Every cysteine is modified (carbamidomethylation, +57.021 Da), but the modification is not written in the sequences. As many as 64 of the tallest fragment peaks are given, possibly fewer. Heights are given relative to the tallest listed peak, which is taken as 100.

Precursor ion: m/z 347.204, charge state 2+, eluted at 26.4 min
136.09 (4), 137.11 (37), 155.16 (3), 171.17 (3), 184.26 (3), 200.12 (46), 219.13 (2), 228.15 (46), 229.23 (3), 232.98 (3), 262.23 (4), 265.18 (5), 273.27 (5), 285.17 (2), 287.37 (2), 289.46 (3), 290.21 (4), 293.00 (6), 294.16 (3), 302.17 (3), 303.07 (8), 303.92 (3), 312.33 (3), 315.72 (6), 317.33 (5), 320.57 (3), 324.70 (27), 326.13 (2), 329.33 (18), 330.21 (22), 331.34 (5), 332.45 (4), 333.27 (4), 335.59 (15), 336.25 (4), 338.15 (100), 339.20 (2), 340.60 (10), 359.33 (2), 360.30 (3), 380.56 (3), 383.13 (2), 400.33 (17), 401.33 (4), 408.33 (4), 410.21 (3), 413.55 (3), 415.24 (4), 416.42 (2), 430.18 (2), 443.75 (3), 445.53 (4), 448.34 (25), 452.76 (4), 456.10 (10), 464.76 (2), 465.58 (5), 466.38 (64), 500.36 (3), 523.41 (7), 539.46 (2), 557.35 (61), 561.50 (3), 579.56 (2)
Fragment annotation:
y1	155.16
y4	466.38
y5	523.41
b2	171.17
b3	228.15
b6	539.46
y1-H2O	137.11
y4-H2O	448.34
a3	200.12
prec-H2O++	338.15
Match: AVGVDPK(+8.01)
ID confidence: 55%
Also possible: none found
Neutral mass: 692.393 Da

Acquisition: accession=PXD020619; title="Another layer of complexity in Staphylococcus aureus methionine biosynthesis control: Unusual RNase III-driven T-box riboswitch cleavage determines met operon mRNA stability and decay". Species: Staphylococcus aureus subsp. aureus str. Newman. Protease used: trypsin. Fragmented by CID. Fragment tolerance: 0.5 m/z.